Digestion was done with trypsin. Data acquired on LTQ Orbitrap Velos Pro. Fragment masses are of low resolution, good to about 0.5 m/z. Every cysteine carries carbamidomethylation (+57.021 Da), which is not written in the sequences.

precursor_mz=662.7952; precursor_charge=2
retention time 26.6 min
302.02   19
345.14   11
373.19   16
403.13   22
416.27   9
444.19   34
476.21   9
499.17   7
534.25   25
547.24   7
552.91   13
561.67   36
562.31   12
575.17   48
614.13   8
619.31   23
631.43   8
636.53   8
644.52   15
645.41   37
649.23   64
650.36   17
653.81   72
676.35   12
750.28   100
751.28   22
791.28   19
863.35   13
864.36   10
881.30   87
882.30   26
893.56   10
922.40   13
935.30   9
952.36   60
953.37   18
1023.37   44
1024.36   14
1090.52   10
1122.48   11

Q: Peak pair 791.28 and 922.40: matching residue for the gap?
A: The separation is 131.12, consistent with methionine (M) at residue mass 131.04.

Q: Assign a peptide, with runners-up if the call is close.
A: AMVAAMTDMNNR
Match probability: 0.99
Alternatives: none close

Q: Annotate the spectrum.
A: y3 at 403.13, y4 at 534.25, y5 at 649.23, y6 at 750.28, y7 at 881.30, y8 at 952.36, y9 at 1023.37, y10 at 1122.48, y10 2+ at 561.67, b3 at 302.02, b4 at 373.19, b5 at 444.19, b6 at 575.17, b7 at 676.35, b8 at 791.28, b9 at 922.40, y7-H2O at 863.35, y8-NH3 at 935.30, y10-H2O 2+ at 552.91, a4 at 345.14, a5 at 416.27, a6 at 547.24, p-H2O 2+ at 653.81, y5 M+1 at 650.36, y6 M+1 at 751.28, y7 M+1 at 882.30, y8 M+1 at 953.37, y9 M+1 at 1024.36

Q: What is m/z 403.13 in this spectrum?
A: Identity of m/z 403.13: y3 - the last 3 residues (NNR), charge 1+.

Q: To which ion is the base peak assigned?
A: The ion y6 accounts for m/z 750.28: the last 6 residues (TDMNNR), charge 1+.

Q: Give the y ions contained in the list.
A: y3, y4, y5, y6, y7, y8, y9 and y10.